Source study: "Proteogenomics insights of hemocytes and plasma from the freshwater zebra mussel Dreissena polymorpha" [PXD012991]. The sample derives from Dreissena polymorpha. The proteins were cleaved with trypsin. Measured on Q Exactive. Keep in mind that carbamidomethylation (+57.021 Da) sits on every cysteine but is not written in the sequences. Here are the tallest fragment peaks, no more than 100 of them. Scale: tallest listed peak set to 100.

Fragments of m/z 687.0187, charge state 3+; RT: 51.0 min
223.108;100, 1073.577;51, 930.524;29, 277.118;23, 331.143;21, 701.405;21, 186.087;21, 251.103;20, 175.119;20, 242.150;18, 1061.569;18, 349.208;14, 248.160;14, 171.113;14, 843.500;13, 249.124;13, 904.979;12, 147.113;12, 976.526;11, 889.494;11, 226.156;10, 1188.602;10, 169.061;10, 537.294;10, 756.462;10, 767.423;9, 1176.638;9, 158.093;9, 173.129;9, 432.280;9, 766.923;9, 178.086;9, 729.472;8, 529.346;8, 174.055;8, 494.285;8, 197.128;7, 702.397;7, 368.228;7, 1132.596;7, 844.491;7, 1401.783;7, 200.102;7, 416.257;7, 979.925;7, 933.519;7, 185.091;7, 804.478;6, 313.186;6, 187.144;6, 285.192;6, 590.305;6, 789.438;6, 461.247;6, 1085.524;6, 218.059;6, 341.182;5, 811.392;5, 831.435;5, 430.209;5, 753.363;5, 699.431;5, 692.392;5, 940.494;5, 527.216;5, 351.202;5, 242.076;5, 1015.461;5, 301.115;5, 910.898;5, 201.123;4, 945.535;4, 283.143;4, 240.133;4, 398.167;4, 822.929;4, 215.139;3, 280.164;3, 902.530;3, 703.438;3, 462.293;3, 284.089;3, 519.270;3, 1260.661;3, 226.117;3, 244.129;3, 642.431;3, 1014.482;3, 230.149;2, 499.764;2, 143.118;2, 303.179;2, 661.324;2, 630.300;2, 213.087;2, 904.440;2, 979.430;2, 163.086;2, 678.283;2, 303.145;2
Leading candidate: SYFEMPKDKETLQITTK, probability 99%
Mass error: -0.0 ppm | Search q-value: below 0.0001 | Protein match: Uncharacterized protein (DPMN_186676, A0A9D4I6R0) | Location: 189-205 | Order not fixed by the main ion series: S1-Y2, P6-K7, D8-K9, L12-Q13
Peak labels: {"147.113": "y1", "248.160": "y2", "349.208": "y3", "462.293": "y4", "703.438": "y6", "804.478": "y7", "933.519": "y8", "1176.638": "y10", "1401.783": "y12", "701.405": "y12(2+)", "766.923": "y13(2+)", "831.435": "y14(2+)", "904.979": "y15(2+)", "251.103": "b2", "398.167": "b3", "527.216": "b4", "230.149": "y2-18", "692.392": "y12-18(2+)", "822.929": "y14-17(2+)", "223.108": "a2", "341.182": "int PKD", "767.423": "y13(2+) 13C"}